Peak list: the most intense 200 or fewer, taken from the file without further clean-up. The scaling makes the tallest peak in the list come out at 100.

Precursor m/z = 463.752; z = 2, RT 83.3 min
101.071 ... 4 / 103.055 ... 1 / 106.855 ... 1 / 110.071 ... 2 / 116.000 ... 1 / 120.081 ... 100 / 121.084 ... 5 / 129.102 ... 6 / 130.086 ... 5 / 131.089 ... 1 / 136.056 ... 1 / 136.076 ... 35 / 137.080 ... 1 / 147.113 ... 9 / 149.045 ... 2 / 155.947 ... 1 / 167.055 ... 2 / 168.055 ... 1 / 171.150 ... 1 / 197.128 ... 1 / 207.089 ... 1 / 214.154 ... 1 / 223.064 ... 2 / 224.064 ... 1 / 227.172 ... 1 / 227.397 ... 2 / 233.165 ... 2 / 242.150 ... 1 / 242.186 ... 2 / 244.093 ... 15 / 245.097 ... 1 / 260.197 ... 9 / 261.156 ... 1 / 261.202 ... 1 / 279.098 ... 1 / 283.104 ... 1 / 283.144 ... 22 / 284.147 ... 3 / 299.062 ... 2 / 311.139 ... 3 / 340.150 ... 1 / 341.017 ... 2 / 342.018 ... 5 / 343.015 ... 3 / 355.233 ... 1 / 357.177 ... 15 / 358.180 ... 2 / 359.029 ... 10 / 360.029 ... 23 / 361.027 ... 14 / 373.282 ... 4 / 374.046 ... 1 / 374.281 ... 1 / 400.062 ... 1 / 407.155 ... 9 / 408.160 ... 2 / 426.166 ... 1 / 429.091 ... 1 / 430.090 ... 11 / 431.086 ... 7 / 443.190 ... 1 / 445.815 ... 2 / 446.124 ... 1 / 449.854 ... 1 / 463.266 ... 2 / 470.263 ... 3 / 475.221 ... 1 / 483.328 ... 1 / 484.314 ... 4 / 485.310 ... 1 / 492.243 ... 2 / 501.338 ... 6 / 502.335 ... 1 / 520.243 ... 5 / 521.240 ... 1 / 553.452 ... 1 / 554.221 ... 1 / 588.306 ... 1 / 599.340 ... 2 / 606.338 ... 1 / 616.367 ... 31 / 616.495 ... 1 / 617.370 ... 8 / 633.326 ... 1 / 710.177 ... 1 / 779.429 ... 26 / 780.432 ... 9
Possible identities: {"FYDQLLK": "99%"}
Modified residues: none | Chemical formula: C45H67N9O12 | Explained intensity: 74% | From protein: Cps2T (cps2T, Q9ZII4) | Residues: 260-266 | Organism: Streptococcus pneumoniae | Order not shown by the fragments: none
Ion assignments:
147.113 y1
260.197 y2
373.282 y3
501.338 y4
616.367 y5
779.429 y6
311.139 b2
426.166 b3
554.221 b4
129.102 y1-H2O
130.086 y1-NH3
242.186 y2-H2O
483.328 y4-H2O
484.314 y4-NH3
599.340 y5-NH3
283.144 a2
214.154 QL-CO internal
242.150 QL internal
244.093 DQ internal
279.098 YD internal
355.233 QLL internal
357.177 DQL internal
407.155 YDQ internal
470.263 DQLL internal
520.243 YDQL internal
101.071 Q immonium
120.081 F immonium
136.076 Y immonium
121.084 F immonium M+1
131.089 y1-NH3 M+1
137.080 Y immonium M+1
245.097 DQ internal M+1
261.202 y2 M+1
284.147 a2 M+1
358.180 DQL internal M+1
408.160 YDQ internal M+1
617.370 y5 M+1
780.432 y6 M+1

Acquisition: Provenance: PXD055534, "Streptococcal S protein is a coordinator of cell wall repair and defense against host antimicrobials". Species: Streptococcus pneumoniae D39. Sample details: strain: D39; material: cell lysate; medium: C+Y medium; time: exponential phase (OD600 0.2); extract: GFP-Trap pull-down. Cleavage enzyme: trypsin. Instrument: Orbitrap Exploris 480.